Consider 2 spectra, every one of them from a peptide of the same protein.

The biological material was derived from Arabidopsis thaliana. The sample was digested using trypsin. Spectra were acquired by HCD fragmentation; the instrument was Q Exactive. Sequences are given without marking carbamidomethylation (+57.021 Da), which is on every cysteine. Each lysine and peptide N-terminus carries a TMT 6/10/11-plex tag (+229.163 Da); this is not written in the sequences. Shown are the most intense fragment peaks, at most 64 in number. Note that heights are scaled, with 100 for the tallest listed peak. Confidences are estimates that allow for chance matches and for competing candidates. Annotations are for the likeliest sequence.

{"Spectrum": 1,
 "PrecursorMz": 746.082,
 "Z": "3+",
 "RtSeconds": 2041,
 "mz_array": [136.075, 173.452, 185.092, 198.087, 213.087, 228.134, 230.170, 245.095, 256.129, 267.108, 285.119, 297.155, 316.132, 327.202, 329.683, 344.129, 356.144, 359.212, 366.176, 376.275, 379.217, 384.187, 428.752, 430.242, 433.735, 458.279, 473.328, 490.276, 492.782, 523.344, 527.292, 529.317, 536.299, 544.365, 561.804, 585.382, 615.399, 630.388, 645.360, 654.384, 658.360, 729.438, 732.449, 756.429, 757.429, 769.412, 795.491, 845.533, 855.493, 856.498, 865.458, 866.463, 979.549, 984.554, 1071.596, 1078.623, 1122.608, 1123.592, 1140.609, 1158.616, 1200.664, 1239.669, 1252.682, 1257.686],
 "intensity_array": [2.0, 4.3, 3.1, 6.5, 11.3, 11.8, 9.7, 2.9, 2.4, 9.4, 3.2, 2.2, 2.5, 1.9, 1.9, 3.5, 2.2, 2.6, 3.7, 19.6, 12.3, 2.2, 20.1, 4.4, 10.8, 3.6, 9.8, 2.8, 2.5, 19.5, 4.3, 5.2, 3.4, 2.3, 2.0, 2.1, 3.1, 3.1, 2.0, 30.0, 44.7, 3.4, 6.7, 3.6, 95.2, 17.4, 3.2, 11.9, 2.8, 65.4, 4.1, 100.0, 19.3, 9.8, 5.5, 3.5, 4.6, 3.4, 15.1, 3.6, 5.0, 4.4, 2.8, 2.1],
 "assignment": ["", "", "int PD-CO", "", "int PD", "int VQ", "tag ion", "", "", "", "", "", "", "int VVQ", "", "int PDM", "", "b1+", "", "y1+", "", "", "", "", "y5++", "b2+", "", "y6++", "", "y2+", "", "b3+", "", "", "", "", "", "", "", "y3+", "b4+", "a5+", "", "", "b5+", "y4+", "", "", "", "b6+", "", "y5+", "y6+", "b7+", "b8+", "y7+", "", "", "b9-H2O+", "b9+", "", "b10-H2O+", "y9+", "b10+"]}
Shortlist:
* EVAEVVQSSVLPDMFK 0.99

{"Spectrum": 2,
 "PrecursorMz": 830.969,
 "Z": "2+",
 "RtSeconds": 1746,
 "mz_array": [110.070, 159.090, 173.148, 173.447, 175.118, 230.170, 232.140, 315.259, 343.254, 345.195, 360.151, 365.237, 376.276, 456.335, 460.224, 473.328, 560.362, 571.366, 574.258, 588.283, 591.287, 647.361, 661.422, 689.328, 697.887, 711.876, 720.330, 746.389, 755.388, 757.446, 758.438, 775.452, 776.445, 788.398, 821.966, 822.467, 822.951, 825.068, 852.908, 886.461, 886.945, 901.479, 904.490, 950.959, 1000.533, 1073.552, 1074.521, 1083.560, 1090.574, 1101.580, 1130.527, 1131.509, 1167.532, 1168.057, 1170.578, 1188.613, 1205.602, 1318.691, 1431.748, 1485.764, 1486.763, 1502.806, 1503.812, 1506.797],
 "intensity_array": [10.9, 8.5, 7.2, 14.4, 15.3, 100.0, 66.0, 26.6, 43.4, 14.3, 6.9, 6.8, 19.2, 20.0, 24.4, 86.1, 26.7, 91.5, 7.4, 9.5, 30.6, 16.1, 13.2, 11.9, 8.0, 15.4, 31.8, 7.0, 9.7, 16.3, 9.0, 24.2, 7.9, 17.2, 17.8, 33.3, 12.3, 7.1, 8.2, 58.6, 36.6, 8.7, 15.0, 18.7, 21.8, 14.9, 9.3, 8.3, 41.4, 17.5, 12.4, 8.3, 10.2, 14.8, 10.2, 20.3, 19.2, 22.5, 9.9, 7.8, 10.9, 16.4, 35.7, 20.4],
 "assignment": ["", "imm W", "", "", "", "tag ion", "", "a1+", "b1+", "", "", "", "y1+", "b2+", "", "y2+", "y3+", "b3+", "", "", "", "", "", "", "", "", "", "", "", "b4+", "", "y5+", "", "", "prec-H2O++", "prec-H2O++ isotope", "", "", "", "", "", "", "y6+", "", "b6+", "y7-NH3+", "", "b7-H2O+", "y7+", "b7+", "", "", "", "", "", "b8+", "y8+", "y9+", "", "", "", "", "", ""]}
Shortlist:
* ILDWENTSPK 0.99

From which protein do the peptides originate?
Aconitate hydratase 1 (ACO1, Q42560).

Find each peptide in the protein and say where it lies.
ILDWENTSPK (67-76), EVAEVVQSSVLPDMFK (599-614).

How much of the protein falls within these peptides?
Of the 898 residues in the protein, the peptides cover 26, or 3%.